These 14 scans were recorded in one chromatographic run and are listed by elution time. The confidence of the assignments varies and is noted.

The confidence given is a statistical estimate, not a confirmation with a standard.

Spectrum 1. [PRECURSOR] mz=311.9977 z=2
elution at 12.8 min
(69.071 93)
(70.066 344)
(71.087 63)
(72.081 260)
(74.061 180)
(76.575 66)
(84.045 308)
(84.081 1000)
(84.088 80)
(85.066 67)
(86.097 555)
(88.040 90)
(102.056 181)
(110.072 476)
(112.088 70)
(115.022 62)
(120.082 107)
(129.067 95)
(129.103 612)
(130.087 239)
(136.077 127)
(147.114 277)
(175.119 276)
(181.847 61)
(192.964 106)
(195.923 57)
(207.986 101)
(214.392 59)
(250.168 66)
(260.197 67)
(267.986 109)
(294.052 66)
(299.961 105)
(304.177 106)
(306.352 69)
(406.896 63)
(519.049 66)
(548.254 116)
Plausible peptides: unidentified

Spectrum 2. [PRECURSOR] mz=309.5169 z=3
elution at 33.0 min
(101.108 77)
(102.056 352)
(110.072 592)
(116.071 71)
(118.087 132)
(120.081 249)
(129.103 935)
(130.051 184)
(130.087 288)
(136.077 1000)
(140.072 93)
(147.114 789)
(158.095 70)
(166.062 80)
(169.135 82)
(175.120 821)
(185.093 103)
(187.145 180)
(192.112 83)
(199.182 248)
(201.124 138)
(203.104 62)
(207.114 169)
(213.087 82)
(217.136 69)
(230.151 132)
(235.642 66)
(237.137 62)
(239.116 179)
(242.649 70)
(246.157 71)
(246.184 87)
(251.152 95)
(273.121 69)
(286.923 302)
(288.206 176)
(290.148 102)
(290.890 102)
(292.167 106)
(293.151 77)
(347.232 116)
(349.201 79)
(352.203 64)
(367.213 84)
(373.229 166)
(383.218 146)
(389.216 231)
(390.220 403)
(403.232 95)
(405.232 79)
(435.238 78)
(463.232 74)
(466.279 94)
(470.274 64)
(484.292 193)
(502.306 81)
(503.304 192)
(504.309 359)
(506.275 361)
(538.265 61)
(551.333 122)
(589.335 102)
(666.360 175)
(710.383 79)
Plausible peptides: no reliable match

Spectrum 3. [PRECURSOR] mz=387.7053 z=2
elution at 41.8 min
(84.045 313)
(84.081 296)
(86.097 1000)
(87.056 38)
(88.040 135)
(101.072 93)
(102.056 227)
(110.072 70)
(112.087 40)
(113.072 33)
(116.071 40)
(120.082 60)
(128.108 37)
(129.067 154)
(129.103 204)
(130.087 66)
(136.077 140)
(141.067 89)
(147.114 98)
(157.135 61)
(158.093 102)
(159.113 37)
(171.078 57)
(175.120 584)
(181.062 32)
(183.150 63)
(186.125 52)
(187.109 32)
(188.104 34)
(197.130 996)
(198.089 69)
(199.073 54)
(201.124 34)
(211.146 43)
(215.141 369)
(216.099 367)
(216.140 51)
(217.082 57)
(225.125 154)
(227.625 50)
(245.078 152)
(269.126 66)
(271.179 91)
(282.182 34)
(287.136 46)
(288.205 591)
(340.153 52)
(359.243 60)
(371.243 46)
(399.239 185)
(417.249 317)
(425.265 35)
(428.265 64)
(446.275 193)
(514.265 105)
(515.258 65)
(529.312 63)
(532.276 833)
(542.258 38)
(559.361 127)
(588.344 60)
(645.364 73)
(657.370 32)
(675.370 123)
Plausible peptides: no confident match

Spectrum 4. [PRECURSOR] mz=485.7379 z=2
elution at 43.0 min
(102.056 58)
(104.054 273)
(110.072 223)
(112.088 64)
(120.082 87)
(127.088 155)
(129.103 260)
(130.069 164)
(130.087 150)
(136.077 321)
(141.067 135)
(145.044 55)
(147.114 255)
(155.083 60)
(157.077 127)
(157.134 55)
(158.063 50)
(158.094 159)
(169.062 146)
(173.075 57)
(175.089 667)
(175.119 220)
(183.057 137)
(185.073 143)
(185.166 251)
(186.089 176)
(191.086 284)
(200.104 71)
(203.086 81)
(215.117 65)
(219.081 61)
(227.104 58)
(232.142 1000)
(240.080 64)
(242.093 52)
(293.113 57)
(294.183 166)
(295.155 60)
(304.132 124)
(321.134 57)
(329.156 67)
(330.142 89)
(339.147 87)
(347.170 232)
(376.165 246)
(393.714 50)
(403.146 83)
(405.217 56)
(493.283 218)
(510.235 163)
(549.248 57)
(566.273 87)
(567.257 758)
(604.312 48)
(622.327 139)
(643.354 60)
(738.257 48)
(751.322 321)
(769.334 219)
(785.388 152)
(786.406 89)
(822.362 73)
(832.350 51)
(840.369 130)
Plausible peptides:
* ANYEAQFK | 0.90
Modifications: none
Marked peaks: 136.077 [imm. Y] | 129.103 [y1-H2O] | 147.114 [y1] | 493.283 [y4] | 186.089 [b2] | 294.183 [y2] | 158.094 [a2] | 785.388 [y6] | 130.087 [y1-NH3] | 169.062 [b2-NH3] | 622.327 [y5] | 120.082 [imm. F] | 102.056 [imm. E] | 405.217 [y3-NH3] | 604.312 [y5-H2O]

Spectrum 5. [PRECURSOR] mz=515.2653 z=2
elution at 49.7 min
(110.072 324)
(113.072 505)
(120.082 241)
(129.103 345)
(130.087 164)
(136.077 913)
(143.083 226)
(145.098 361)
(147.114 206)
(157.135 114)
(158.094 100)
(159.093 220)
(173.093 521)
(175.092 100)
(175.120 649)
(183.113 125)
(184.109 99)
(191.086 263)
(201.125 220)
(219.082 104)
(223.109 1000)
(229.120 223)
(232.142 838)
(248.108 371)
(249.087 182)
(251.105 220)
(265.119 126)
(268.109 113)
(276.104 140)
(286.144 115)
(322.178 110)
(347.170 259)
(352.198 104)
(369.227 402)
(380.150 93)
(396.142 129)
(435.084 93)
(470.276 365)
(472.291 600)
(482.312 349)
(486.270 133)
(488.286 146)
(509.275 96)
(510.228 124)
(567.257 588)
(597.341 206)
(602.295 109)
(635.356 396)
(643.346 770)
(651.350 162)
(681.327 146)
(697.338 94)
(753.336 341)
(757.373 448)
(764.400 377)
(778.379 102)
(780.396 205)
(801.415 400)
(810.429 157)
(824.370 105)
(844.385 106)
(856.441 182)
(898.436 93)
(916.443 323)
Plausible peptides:
* LDGTPELER | 0.80
Marked peaks: 643.346 [y5] | 175.120 [y1] | 801.415 [y7] | 916.443 [y8] | 229.120 [b2] | 201.125 [a2] | 286.144 [b3] | 322.178 [y5++] | 158.094 [y1-NH3] | 898.436 [y8-H2O]
Probably co-isolated: TAVC(+57.02)DIPPR, 2+, precursor 514.77. Ions: 173.093 [b2] | 369.227 [y3] | 482.312 [y4] | 597.341 [y5] | 757.373 [y6] | 856.441 [y7]

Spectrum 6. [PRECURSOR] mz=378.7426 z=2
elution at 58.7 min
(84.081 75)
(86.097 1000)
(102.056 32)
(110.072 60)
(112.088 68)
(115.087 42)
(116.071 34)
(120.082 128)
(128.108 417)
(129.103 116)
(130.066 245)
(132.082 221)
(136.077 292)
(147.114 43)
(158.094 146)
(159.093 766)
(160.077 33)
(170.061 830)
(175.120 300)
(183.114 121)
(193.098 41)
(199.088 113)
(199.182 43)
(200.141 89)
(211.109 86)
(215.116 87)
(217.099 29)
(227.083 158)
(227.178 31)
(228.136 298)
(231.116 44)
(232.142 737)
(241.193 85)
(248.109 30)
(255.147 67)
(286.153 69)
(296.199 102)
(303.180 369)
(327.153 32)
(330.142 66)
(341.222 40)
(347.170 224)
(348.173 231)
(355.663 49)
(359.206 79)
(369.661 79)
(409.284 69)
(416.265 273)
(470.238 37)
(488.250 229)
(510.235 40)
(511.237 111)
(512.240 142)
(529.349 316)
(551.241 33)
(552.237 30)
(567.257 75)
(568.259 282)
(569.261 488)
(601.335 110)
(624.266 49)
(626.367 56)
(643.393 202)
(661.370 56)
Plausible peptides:
* LNLIAGR | 0.95
Modifications: none
Marked peaks: 86.097 [imm. L/I] | 232.142 [y2] | 303.180 [y3] | 529.349 [y5] | 175.120 [y1] | 228.136 [b2] | 416.265 [y4] | 643.393 [y6] | 158.094 [y1-NH3] | 200.141 [a2] | 215.116 [y2-NH3] | 211.109 [b2-NH3] | 286.153 [y3-NH3] | 112.088 [imm. R-NH3] | 626.367 [y6-NH3] | 341.222 [b3]

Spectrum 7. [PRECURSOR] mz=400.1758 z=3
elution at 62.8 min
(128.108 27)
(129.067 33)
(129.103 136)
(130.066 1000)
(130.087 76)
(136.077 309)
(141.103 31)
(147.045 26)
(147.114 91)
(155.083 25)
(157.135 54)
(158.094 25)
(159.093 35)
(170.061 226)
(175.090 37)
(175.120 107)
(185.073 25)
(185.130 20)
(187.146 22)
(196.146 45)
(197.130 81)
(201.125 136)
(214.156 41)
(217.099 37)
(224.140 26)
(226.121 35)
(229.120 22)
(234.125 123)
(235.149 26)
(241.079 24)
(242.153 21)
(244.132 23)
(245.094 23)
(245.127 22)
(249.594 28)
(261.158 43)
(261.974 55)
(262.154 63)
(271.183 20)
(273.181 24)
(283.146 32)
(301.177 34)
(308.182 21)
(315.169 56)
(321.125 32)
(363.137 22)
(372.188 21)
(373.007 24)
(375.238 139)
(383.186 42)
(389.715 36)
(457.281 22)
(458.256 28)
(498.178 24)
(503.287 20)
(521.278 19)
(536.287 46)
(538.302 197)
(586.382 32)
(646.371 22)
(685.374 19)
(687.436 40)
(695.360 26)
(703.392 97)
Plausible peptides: no confident match

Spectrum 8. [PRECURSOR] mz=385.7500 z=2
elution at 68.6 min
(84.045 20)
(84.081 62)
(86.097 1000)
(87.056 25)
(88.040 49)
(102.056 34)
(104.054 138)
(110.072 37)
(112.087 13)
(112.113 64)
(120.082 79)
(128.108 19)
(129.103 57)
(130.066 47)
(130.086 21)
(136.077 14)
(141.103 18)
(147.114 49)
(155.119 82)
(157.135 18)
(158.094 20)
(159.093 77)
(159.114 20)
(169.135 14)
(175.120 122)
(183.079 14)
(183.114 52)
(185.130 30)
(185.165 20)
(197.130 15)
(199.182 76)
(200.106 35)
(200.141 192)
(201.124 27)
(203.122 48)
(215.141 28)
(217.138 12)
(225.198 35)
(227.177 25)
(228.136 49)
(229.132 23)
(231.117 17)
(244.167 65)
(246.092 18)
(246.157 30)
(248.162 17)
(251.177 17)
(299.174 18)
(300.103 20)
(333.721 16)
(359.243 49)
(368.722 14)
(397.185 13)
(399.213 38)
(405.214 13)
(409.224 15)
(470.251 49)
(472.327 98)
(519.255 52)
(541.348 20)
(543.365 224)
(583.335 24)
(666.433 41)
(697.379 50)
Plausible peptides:
* NLALLAR | 0.65
Marked peaks: 86.097 [imm. L/I] | 543.365 [y5] | 200.141 [a2] | 175.120 [y1] | 472.327 [y4] | 228.136 [b2] | 359.243 [y3] | 185.130 [internal-LA] | 246.157 [y2] | 87.056 [a1] | 229.132 [y2-NH3] | 158.094 [y1-NH3] | 299.174 [b3] | 157.135 [internal-LA-CO] | 112.087 [imm. R-NH3]
Probably co-isolated: LIVMNLASHR, 3+, precursor 385.22. Ions: 227.177 [b2] | 399.213 [y3] | 470.251 [y4] | 583.335 [y5] | 697.379 [y6]

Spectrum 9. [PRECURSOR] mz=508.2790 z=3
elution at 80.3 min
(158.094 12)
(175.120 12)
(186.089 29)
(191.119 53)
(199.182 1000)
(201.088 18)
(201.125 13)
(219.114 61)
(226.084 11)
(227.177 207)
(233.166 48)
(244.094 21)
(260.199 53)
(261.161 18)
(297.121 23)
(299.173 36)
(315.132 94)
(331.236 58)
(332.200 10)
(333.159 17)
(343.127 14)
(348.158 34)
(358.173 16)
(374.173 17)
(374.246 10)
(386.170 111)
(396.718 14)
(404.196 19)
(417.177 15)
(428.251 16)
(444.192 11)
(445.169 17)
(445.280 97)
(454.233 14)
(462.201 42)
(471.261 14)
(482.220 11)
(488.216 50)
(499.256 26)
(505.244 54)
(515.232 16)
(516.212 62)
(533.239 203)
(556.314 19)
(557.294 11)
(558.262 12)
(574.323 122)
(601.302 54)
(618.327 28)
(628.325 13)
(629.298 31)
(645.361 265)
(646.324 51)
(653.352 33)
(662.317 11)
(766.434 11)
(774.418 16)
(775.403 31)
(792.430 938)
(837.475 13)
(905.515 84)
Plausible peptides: none found

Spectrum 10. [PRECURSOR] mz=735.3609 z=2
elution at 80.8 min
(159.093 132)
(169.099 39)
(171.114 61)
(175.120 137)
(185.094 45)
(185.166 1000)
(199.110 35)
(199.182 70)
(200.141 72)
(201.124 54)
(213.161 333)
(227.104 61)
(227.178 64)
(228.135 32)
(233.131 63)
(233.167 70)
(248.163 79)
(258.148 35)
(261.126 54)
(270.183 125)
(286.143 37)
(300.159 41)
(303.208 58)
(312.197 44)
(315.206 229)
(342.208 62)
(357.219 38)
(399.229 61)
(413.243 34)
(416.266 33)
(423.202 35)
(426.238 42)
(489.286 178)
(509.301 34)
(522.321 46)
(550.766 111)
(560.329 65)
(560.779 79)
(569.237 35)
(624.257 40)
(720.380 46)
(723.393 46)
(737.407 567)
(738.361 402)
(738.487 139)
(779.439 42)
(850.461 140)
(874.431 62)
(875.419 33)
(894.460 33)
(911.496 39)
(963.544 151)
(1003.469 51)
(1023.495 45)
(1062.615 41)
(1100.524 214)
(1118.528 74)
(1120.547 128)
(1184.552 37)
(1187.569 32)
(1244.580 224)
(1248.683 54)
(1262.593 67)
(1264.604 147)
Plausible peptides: no reliable match

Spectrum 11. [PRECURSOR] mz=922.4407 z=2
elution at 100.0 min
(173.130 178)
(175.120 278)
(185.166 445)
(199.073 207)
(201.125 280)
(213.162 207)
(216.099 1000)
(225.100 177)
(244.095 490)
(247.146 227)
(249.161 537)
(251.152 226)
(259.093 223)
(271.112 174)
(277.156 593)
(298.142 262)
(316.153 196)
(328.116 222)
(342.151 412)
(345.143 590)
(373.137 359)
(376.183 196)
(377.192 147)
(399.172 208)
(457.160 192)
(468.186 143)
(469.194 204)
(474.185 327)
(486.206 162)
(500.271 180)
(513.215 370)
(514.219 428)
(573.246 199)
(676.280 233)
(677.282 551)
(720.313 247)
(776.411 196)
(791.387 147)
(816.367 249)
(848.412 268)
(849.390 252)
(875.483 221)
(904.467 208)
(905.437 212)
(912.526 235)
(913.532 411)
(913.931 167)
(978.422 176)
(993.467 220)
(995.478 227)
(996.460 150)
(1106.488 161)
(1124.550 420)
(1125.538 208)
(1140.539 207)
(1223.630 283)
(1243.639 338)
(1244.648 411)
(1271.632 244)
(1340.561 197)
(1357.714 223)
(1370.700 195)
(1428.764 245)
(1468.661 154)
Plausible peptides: unassigned

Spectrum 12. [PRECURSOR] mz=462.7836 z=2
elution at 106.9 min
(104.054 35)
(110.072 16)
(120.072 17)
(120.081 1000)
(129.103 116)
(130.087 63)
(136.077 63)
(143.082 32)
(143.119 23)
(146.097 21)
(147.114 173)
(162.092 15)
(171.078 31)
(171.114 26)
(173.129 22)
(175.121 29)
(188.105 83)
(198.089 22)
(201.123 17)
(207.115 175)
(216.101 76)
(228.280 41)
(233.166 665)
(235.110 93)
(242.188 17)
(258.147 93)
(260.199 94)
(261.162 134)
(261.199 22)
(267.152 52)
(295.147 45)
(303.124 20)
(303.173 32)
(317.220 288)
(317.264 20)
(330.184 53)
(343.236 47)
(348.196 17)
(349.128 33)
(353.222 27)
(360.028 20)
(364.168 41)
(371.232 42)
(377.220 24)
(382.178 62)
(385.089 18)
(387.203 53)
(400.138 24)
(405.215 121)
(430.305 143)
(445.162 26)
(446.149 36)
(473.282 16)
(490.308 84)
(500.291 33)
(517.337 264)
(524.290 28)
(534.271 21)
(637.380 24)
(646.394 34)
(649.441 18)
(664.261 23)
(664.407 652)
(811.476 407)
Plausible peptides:
* IFFSLGLK | 0.99
Modifications: none
Marked peaks: 120.081 [imm. F] | 233.166 [a2] | 664.407 [y6] | 811.476 [y7] | 317.220 [y3] | 517.337 [y5] | 207.115 [internal-FS-CO] | 147.114 [y1] | 430.305 [y4] | 261.162 [b2] | 405.215 [internal-FSLG] | 129.103 [y1-H2O] | 260.199 [y2] | 258.147 [internal-SLG] | 235.110 [internal-FS] | 130.087 [y1-NH3] | 382.178 [internal-FFS] | 330.184 [internal-FSL-H2O] | 267.152 [internal-FF-CO] | 295.147 [internal-FF] | 371.232 [internal-SLGL] | 364.168 [internal-FFS-H2O] | 646.394 [y6-H2O] | 171.114 [internal-LG] | 143.119 [internal-LG-CO] | 173.129 [internal-SL-CO] | 201.123 [internal-SL] | 242.188 [y2-H2O] | 348.196 [internal-FSL]

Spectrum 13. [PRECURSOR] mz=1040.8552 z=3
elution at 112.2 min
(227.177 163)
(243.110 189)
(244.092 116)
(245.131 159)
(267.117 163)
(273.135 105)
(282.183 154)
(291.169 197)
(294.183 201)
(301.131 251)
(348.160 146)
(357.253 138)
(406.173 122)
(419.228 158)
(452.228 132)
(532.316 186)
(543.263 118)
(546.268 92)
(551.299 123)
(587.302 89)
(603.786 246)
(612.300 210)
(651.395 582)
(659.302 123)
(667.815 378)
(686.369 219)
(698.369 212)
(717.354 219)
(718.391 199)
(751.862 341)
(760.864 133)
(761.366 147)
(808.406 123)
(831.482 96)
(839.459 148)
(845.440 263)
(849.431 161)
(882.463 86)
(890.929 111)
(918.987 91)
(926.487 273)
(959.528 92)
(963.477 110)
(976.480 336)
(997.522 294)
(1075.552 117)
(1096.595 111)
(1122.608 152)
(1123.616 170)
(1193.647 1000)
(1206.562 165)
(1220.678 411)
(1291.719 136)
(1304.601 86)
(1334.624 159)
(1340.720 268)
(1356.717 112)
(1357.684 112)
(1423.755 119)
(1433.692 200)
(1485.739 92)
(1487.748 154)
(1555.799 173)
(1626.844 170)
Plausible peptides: unidentified

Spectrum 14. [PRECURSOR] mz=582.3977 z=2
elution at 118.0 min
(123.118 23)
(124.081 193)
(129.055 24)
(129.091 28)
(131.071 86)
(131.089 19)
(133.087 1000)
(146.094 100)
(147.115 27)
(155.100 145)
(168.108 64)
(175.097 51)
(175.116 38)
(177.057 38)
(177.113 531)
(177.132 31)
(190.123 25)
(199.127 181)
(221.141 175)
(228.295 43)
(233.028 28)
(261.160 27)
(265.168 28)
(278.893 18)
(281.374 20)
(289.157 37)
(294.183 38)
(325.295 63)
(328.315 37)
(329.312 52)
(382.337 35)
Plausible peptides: unidentified

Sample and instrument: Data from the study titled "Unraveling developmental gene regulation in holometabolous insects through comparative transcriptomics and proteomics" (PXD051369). The origin of the sample is Bombyx mori. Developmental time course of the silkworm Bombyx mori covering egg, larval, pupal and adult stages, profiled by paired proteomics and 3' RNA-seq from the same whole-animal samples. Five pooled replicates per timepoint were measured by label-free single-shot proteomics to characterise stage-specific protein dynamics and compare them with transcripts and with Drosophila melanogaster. Experimental condition: material: whole animal; time: egg, freshly laid (white); stage: egg. Digestion enzyme: trypsin. Note that the data were acquired on Orbitrap Exploris 480 with HCD fragmentation.